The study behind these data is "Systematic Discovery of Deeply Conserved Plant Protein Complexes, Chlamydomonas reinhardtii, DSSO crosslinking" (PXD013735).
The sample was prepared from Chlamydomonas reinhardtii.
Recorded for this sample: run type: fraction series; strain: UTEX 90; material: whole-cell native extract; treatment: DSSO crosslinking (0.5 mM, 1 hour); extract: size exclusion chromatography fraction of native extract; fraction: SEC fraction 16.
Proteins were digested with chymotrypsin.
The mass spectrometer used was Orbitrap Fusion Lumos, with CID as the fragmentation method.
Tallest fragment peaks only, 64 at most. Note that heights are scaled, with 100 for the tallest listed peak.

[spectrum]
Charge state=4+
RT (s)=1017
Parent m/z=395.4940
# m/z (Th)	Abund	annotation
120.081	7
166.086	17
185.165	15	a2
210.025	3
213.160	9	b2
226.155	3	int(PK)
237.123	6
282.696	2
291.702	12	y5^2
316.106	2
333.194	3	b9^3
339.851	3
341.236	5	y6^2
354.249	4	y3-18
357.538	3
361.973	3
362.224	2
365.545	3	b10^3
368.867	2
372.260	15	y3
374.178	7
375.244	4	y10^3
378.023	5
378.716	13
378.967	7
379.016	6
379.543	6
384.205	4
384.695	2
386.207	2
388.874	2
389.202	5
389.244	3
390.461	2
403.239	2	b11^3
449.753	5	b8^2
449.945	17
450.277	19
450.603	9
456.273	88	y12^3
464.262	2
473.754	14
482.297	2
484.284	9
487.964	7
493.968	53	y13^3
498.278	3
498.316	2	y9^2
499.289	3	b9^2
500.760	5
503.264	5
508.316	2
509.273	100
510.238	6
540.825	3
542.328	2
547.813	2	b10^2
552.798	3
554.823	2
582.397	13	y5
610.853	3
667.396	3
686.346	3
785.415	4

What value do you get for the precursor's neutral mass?
1577.947 Da. Working: subtract the proton mass 1.00728 from the m/z, then multiply by 4.

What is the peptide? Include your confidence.
VLNEKGEKVPLPKK
Match probability: 99%

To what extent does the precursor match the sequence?
Since the calculated m/z is 395.4949, the error works out to -2.3 ppm.